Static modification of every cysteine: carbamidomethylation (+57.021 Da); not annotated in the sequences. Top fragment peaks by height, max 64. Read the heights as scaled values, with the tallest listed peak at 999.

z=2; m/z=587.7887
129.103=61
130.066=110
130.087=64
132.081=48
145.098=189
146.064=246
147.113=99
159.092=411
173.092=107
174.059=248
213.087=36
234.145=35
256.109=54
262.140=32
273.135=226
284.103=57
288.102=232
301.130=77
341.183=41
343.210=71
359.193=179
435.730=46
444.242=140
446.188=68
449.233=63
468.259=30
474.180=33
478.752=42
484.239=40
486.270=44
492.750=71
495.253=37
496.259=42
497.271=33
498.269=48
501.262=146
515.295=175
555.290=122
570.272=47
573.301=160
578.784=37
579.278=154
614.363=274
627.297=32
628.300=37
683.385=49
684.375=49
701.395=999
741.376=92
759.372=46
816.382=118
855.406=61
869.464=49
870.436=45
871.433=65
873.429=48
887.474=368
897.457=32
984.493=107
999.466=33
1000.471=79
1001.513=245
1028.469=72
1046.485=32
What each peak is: y_1 = 147.113 | y_2 = 262.140 | y_3 = 359.193 | y_4 = 515.295 | y_5 = 614.363 | y_6 = 701.395 | y_7 = 887.474 | y_7^2+ = 444.242 | y_8 = 1001.513 | y_8^2+ = 501.262 | b_1 = 174.059 | b_2 = 288.102 | b_3 = 474.180 | b_6 = 816.382 | b_8 = 1028.469 | y_1-18 = 129.103 | y_1-17 = 130.087 | y_3-18 = 341.183 | y_4-17 = 498.269 | y_6-18 = 683.385 | y_6-17 = 684.375 | y_7-18 = 869.464 | y_7-17^2+ = 435.730 | y_8-17 = 984.493 | y_8-17^2+ = 492.750 | a_1 = 146.064 | a_3 = 446.188 | a_8 = 1000.471 | parent-18^2+ = 578.784 | parent-17^2+ = 579.278 | internal PD = 213.087 | internal NW-28 = 273.135 | internal NW = 301.130 | internal SVR = 343.210 | internal VRPD = 468.259 | imm. W = 159.092
Ranked matches: {"(+42.01)-MNWSVRPDK": 0.99}
Formula: C51H79N15O15S | Protein match: DDB1- and CUL4-associated factor 7 (DCAF7, P61962) | Position in protein: 22-30 | Neutral mass: 1173.563 Da

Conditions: Sample organism: Homo sapiens. The fragmentation method was HCD.